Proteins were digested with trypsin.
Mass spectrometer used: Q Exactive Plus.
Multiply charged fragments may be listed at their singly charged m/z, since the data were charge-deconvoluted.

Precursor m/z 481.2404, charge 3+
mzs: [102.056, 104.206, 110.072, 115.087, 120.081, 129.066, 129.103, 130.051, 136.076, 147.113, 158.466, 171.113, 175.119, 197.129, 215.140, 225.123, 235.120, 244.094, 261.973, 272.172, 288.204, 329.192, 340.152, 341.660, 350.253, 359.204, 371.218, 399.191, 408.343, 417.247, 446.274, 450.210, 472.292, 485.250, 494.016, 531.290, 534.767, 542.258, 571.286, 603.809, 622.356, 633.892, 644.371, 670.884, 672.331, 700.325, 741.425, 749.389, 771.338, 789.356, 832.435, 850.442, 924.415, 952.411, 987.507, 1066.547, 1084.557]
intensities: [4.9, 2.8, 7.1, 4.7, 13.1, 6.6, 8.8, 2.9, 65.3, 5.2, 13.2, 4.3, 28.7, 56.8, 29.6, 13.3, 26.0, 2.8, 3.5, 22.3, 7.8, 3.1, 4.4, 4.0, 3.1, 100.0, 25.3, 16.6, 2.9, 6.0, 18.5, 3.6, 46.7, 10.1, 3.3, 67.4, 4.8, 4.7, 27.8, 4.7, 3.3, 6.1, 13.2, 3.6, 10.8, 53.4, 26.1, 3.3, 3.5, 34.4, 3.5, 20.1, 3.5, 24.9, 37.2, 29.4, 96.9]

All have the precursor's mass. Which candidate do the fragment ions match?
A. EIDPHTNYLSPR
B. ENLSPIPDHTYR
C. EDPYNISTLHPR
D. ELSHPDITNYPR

Option A. How many b and y ions does each candidate match? 9 for A, 2 for B, 2 for C and 3 for D.

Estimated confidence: near certain, 99%
Ions assigned: a_1 = 102.056; immonium H = 110.072; immonium Y = 136.076; y_1 = 175.119; a_2 = 215.140; b_2-H2O = 225.123; internal PH = 235.120; y_2 = 272.172; b_3-H2O = 340.152; y_3 = 359.204; internal PHTN = 450.210; y_4 = 472.292; y_8-H2O 2+ = 485.250; b_9 2+ = 542.258; y_6 = 749.389; b_7-H2O = 789.356; y_7-H2O = 832.435; y_7 = 850.442; b_8-H2O = 952.411; y_8 = 987.507; y_9-H2O = 1066.547; y_9 = 1084.557